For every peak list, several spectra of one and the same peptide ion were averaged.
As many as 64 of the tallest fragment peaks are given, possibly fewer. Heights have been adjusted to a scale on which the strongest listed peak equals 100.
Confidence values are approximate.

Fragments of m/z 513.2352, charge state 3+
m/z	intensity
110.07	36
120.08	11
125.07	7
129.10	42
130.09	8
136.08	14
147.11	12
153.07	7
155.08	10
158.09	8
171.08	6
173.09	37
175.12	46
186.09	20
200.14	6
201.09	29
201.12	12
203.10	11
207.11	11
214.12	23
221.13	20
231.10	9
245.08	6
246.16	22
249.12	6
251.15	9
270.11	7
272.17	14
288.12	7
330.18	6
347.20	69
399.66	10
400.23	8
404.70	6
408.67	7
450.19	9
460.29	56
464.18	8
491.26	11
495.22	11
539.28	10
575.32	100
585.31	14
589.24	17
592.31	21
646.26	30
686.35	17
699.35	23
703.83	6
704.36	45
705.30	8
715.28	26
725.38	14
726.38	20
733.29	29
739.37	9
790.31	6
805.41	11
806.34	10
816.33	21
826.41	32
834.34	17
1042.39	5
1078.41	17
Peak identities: y5 (575.32), y3 (347.20), y4 (460.29), y1 (175.12), y6 (704.36), TA internal (173.09), b6 (646.26), b7 (733.29), b7-18 (715.28), y2 (246.16), b8-18 (816.33), b8 (834.34), b10 (1078.41), b5 (589.24), y6-18 (686.35), y7 (805.41), TE-28 internal (203.10), a8 (806.34), TA-18 internal (155.08), TE internal (231.10), y1-17 (158.09), a7 (705.30), b8-18(2+) (408.67), y13(2+) (703.83), y3-17 (330.18), ED internal (245.08)
Leading candidate: MERGN[Deamidated]GSTEDLTAR, probability 99%
Chemical formula: C59H100N20O26S; Calculated monoisotopic mass: 1536.6838 Da; Intensity explained: 55%; Protein's organism: Escherichia coli; Residues the ladder does not order: E2-N5

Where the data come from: The sample originates from Escherichia coli. These are HCD spectra.